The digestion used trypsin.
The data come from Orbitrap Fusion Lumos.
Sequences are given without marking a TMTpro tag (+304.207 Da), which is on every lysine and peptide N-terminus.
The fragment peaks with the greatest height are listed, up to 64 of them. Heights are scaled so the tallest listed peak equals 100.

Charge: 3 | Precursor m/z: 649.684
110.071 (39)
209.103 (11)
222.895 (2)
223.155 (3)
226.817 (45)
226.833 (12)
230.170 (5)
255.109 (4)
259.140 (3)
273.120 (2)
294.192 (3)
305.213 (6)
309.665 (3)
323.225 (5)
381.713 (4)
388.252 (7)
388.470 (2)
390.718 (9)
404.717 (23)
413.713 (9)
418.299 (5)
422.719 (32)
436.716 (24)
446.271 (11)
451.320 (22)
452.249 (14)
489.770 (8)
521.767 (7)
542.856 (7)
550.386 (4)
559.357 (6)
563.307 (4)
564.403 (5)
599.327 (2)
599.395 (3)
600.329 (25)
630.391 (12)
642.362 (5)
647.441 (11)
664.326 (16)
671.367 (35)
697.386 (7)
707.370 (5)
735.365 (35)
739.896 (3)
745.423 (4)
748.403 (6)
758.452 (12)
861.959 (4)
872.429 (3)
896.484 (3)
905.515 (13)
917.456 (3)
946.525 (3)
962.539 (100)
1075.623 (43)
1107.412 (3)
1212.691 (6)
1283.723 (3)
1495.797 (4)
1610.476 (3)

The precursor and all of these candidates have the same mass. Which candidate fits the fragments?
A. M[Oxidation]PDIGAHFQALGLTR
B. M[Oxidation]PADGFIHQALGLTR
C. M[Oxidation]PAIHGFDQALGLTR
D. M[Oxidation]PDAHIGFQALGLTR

Option D. Series b and y, matched ions: 12 for A, 9 for B, 7 for C and 18 for D.

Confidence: almost certain
Peak assignments:
| m/z | ion |
|---|---|
| 110.071 | H immonium |
| 209.103 | internal-AH |
| 259.140 | y2-NH3 |
| 305.213 | intact tag |
| 436.716 | b5 2+ |
| 446.271 | y4 |
| 452.249 | b1 |
| 521.767 | b7 2+ |
| 559.357 | y5 |
| 600.329 | b3-CH4SO |
| 630.391 | y6 |
| 642.362 | y12 2+ |
| 664.326 | b3 |
| 671.367 | b4-CH4SO |
| 707.370 | a4 |
| 735.365 | b4 |
| 739.896 | y14-NH3 2+ |
| 748.403 | y14 2+ |
| 758.452 | y7 |
| 872.429 | b5 |
| 905.515 | y8 |
| 962.539 | y9 |
| 1075.623 | y10 |
| 1212.691 | y11 |
| 1283.723 | y12 |
| 1495.797 | y14 |